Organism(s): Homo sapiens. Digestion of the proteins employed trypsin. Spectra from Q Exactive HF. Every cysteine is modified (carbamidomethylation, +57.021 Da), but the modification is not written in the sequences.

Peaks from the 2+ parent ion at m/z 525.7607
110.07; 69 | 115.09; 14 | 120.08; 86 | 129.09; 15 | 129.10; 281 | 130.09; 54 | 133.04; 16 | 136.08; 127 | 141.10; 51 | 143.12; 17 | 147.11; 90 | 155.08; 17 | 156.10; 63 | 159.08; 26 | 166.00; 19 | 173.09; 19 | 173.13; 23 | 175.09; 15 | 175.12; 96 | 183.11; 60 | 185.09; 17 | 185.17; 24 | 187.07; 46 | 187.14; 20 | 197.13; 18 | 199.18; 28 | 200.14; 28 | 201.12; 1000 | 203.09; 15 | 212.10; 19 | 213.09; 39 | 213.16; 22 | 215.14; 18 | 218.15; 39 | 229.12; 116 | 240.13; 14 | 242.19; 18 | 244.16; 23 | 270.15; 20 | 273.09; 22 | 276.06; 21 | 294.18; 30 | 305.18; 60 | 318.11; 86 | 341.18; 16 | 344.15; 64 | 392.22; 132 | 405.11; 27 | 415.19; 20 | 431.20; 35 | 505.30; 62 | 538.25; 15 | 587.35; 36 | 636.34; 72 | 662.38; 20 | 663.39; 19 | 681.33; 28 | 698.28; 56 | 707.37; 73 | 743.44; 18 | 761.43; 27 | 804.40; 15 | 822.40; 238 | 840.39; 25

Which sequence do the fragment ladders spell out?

Taking the precursor at m/z 525.7607 with its charge of 2+, we get a neutral mass of 1049.507 Da.

y ions, from the C-terminus, starting at water plus a proton (19.018):
y1 147.11: +128.09 = K
y2 218.15: +71.04 = A
y3 305.18: +87.03 = S
y4 392.22: +87.04 = S
y5 505.30: +113.08 = L/I
y6 636.34: +131.04 = M
y7 707.37: +71.03 = A
y8 822.40: +115.03 = D
Remaining mass between the last y ion and MH+: 228.11 = a mass that would fit D + L/I, or E + V

The b series goes from the N-terminus, and its starting value is a proton (1.007):
b2 229.12: +228.11 = a mass that would fit D + L/I, or E + V, or M + P
b3 344.15: +115.03 = D
b4 415.19: +71.04 = A

That gives [228.11 Da]DAMLSSAK; these steps do not settle the rest. I and L are not distinguished.

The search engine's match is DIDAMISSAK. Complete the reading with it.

DI accounts for the 228.11 gap (calc. 228.111).
Its calculated mass is 1049.506 Da, and the precursor gives 1049.507.

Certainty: 99%
Peak labels: 129.10 -> y1-H2O | 130.09 -> y1-NH3 | 147.11 -> y1 | 159.08 -> internal SA | 175.09 -> internal AM-CO | 187.07 -> internal DA | 200.14 -> y2-H2O | 201.12 -> a2 | 203.09 -> internal AM | 218.15 -> y2 | 229.12 -> b2 | 305.18 -> y3 | 318.11 -> internal DAM | 344.15 -> b3 | 392.22 -> y4 | 415.19 -> b4 | 431.20 -> internal IDAM | 505.30 -> y5 | 636.34 -> y6 | 707.37 -> y7 | 804.40 -> y8-H2O | 822.40 -> y8